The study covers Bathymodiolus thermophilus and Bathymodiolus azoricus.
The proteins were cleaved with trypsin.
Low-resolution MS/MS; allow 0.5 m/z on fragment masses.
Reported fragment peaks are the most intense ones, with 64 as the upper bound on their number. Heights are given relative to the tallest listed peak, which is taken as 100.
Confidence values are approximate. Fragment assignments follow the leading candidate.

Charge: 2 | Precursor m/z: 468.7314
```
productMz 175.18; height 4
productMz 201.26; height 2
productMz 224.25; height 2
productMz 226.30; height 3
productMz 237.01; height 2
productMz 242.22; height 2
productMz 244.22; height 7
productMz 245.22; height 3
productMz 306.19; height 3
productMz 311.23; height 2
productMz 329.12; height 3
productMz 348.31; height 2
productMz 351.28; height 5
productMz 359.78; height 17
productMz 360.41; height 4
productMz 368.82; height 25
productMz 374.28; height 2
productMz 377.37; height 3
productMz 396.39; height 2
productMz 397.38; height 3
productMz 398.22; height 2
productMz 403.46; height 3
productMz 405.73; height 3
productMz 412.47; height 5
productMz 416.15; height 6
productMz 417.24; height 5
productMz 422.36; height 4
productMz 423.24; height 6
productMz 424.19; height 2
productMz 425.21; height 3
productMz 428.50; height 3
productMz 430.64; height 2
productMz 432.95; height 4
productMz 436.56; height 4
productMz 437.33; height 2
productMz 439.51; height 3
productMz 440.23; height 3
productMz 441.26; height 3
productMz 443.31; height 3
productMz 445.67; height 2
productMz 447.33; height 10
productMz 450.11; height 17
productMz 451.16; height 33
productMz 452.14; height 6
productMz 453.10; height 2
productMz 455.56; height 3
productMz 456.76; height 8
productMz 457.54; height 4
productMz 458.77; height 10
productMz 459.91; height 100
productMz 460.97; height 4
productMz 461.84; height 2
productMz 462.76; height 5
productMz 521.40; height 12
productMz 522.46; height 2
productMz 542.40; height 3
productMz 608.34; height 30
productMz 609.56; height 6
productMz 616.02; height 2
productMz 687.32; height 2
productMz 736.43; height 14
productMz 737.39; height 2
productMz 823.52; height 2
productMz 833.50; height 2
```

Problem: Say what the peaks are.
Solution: y1 = 175.18, y2 = 306.19, b3-H2O = 311.23, y7-H2O++ = 359.78, y7++ = 368.82, y3 = 377.37, y4-NH3 = 447.33, precursor-H2O++ = 459.91, y5 = 521.40, y5 isotope = 522.46, b6-H2O = 542.40, y6 = 608.34, y7 = 736.43, y7 isotope = 737.39, y8 = 823.52

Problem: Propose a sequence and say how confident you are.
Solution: LSQSGSAMR
Estimated confidence: 0.99

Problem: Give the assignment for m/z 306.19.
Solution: m/z 306.19 represents y2, namely the last 2 residues (MR), charge 1+.

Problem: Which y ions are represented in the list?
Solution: y1, y2, y3, y5, y6, y7 and y8.